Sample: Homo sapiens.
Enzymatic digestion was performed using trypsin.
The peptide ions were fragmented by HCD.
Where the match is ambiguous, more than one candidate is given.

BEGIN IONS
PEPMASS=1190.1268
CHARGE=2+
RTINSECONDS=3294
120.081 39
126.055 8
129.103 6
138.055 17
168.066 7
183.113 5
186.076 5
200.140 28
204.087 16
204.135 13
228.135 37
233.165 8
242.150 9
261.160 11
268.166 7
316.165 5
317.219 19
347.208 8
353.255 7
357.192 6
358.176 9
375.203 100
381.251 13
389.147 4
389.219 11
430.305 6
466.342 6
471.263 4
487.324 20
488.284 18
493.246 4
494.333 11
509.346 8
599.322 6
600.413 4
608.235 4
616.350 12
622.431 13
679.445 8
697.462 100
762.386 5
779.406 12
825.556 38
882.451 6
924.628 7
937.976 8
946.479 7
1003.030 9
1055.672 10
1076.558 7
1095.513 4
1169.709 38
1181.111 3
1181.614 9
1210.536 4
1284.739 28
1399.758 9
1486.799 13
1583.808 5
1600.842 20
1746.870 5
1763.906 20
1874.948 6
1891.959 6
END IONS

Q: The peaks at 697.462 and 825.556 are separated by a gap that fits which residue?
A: The match is lysine (K): gap 128.094, residue mass 128.095.

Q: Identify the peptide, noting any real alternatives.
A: NLFLQYNSDN[Deamidated]NMVKPLGLLGK (firm)

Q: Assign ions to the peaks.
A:
* 120.081 = immonium F
* 129.103 = y1-H2O
* 200.140 = a2
* 204.135 = y2
* 228.135 = b2
* 233.165 = LF-CO internal
* 242.150 = LQ internal
* 261.160 = LF internal
* 268.166 = PLG internal
* 317.219 = y3
* 347.208 = a3
* 357.192 = b3-H2O
* 358.176 = b3-NH3
* 375.203 = b3
* 381.251 = PLGL internal
* 389.219 = FLQ internal
* 430.305 = y4
* 471.263 = b4-NH3
* 487.324 = y5
* 488.284 = b4
* 494.333 = PLGLL internal
* 599.322 = b5-NH3
* 600.413 = y6
* 616.350 = b5
* 697.462 = y7
* 762.386 = b6-NH3
* 779.406 = b6
* 825.556 = y8
* 882.451 = y16++
* 924.628 = y9
* 946.479 = y17++
* 1003.030 = y18++
* 1055.672 = y10
* 1076.558 = y19++
* 1095.513 = b9
* 1169.709 = y11
* 1181.111 = p-H2O++
* 1181.614 = p-NH3++
* 1210.536 = b10
* 1284.739 = y12
* 1399.758 = y13
* 1486.799 = y14
* 1583.808 = y15-NH3
* 1600.842 = y15
* 1746.870 = y16-NH3
* 1763.906 = y16
* 1874.948 = y17-NH3
* 1891.959 = y17